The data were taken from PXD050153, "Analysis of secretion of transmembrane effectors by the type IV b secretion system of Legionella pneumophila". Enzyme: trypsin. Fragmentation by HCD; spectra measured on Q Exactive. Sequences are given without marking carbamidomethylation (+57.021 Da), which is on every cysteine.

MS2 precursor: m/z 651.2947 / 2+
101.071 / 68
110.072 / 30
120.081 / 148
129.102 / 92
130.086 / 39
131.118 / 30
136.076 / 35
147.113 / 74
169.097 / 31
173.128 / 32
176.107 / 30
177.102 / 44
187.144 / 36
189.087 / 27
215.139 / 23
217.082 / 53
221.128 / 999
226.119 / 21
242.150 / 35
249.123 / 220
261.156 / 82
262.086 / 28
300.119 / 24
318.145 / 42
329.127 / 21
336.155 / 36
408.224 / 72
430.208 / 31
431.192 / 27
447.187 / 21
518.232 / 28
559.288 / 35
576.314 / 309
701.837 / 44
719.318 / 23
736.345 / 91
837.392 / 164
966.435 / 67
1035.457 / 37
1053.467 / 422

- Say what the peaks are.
  y1 147.11, y2 261.16, y3 408.22, y5 576.31, y6 736.35, y7 837.39, y8 966.44, y9 1053.47, b2 249.12, b3 336.16, y1-H2O 129.10, y1-NH3 130.09, y5-NH3 559.29, y6-NH3 719.32, y9-H2O 1035.46, y9-H2O^2+ 518.23, b3-H2O 318.15, b4-H2O 447.19, a2 221.13, internal PA 169.10, internal SE-CO 189.09, internal SE 217.08, internal TC 262.09, internal CPA 329.13, internal PAFN 430.21, imm. F 120.08

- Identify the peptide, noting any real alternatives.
  1. TFSETCPAFNK [0.99]

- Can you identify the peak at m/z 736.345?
  m/z 736.345 represents y6, namely the last 6 residues (CPAFNK), charge 1+.